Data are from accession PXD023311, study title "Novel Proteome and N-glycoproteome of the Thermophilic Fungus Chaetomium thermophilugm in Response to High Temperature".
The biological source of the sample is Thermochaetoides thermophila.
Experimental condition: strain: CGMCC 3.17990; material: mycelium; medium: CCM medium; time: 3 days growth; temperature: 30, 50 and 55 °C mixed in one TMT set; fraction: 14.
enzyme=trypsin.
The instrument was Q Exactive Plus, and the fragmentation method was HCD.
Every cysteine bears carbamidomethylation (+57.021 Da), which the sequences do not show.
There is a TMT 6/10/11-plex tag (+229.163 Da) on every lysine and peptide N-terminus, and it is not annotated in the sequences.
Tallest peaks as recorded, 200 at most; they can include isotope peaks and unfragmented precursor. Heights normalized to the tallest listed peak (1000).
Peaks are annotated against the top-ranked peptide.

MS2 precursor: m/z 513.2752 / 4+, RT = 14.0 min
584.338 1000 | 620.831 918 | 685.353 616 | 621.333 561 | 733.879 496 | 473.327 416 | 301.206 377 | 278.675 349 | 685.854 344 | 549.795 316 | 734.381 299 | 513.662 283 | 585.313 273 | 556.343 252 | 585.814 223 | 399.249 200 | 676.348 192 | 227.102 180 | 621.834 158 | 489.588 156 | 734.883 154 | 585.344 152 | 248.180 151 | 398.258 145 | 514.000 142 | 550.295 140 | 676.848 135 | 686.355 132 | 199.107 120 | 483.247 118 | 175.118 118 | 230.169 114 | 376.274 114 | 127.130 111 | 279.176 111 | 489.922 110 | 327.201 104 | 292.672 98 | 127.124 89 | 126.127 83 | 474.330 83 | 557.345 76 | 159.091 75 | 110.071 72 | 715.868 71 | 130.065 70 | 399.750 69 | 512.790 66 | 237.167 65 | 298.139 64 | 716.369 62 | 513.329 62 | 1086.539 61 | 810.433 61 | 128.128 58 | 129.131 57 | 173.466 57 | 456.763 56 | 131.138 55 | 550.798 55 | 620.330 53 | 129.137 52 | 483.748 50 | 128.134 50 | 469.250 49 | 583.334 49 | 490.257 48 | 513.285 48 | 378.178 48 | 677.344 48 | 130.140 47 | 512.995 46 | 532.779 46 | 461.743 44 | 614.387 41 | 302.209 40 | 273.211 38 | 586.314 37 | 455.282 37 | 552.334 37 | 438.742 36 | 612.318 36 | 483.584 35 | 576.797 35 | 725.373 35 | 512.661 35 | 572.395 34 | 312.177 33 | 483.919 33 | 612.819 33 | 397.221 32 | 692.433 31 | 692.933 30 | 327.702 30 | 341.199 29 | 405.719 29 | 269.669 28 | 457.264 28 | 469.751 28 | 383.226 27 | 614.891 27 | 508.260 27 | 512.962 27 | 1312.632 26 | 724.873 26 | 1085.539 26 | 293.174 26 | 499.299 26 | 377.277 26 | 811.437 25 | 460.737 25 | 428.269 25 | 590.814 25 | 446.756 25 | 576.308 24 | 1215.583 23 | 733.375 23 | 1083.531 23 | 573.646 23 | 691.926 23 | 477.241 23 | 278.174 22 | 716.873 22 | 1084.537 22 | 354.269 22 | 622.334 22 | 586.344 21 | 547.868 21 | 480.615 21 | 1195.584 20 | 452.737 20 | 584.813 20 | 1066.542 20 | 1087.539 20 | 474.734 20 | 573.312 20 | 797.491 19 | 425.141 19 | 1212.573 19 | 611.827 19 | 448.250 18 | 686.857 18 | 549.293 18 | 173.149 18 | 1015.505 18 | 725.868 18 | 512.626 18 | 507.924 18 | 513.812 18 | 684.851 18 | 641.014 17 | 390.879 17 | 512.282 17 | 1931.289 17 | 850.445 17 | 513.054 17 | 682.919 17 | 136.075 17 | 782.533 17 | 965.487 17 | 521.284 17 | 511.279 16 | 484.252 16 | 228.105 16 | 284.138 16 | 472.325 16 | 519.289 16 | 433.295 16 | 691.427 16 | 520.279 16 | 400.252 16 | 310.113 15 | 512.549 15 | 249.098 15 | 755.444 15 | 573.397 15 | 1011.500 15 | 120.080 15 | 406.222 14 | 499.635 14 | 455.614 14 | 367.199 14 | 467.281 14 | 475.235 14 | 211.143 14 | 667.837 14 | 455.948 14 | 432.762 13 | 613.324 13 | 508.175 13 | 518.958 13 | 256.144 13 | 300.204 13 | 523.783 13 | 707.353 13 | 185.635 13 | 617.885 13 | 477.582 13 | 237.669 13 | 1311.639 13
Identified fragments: 175.118 -> y1+ +R, 312.177 -> y2+ +H, 797.491 -> y4+ +KQ, 399.249 -> y4++, 456.763 -> y5++ +D, 521.284 -> y6++ +E, 549.795 -> y7++ +G, 585.313 -> y8++ +A, 620.831 -> y9++ +A, 685.353 -> y10++ +E, 733.879 -> y11++ +P, 489.588 -> y11+++, 301.206 -> b1+ +A, 398.258 -> b2+ +P, 584.338 -> b3+ +W, 810.433 -> b5+ +PE, 448.250 -> y5-NH3++, 576.308 -> y8-H2O++, 576.797 -> y8-NH3++, 611.827 -> y9-H2O++, 612.318 -> y9-NH3++, 676.348 -> y10-H2O++, 724.873 -> y11-H2O++, 725.373 -> y11-NH3++, 273.211 -> a1+, 556.343 -> a3+, 199.107 -> int PE-CO, 227.102 -> int PE, 256.144 -> int PW-CO, 284.138 -> int PW, 298.139 -> int PEA, 110.071 -> immonium H, 159.091 -> immonium W, 230.169 -> whole tag, 126.127 -> reporter, 127.124 -> reporter, 127.130 -> reporter, 128.128 -> reporter, 128.134 -> reporter, 129.131 -> reporter, 129.137 -> reporter, 130.140 -> reporter, 131.138 -> reporter, 228.105 -> int PE iso1, 302.209 -> b1+ iso1, 399.750 -> y4++ iso1, 400.252 -> y4++ iso2, 457.264 -> y5++ iso1, 489.922 -> y11+++ iso1, 490.257 -> y11+++ iso2, 550.295 -> y7++ iso1, 550.798 -> y7++ iso2, 557.345 -> a3+ iso1, 585.344 -> b3+ iso1, 585.814 -> y8++ iso1, 586.314 -> y8++ iso2, 586.344 -> b3+ iso2, 612.819 -> y9-NH3++ iso1, 613.324 -> y9-NH3++ iso2, 621.333 -> y9++ iso1, 621.834 -> y9++ iso2, 622.334 -> y9++ iso3, 676.848 -> y10-H2O++ iso1, 677.344 -> y10-H2O++ iso2, 685.854 -> y10++ iso1, 686.355 -> y10++ iso2, 686.857 -> y10++ iso3, 725.868 -> y11-NH3++ iso1, 734.381 -> y11++ iso1, 734.883 -> y11++ iso2, 811.437 -> b5+ iso1
Sequence: APWPEAAGEDKQHR, probability 0.99
PTMs: only the fixed ones
Theoretical neutral mass: 2049.0798 Da
Error: -3.9 ppm
Backbone bonds with an ion: 12 of 13
Organism: Chaetomium thermophilum